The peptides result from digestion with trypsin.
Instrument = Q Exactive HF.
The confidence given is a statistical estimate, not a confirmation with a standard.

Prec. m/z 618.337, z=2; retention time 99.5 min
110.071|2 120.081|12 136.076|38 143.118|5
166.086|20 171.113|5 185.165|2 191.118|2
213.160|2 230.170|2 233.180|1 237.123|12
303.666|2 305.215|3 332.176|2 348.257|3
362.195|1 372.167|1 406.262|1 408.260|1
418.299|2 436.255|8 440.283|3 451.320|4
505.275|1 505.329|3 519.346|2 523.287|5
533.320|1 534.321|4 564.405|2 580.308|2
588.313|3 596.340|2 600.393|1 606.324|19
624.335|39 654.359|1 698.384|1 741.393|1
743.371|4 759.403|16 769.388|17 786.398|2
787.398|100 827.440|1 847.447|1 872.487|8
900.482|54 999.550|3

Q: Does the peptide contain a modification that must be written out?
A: Yes - a TMTpro tag on the N-terminus.

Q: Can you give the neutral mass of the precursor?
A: 1234.659 Da, calculated as (m/z − 1.00728) × 2.

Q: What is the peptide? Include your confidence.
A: [TMTpro]-MSTYLVAF [very strong, 99%]

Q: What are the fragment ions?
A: 120.081 -> imm. F; 136.076 -> imm. Y; 143.118 -> int. VA-CO; 166.086 -> y1; 171.113 -> int. VA; 185.165 -> int. LV-CO; 213.160 -> int. LV; 237.123 -> y2; 305.215 -> cleaved tag; 408.260 -> a1; 436.255 -> b1; 505.275 -> b2-H2O; 523.287 -> b2; 596.340 -> a3; 606.324 -> b3-H2O; 624.335 -> b3; 759.403 -> a4; 769.388 -> b4-H2O; 787.398 -> b4; 872.487 -> a5; 900.482 -> b5; 999.550 -> b6

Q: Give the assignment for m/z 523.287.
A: The ion observed at m/z 523.287 is b2. It represents the first 2 residues (MS), charge 1+.

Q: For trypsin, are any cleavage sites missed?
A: Zero.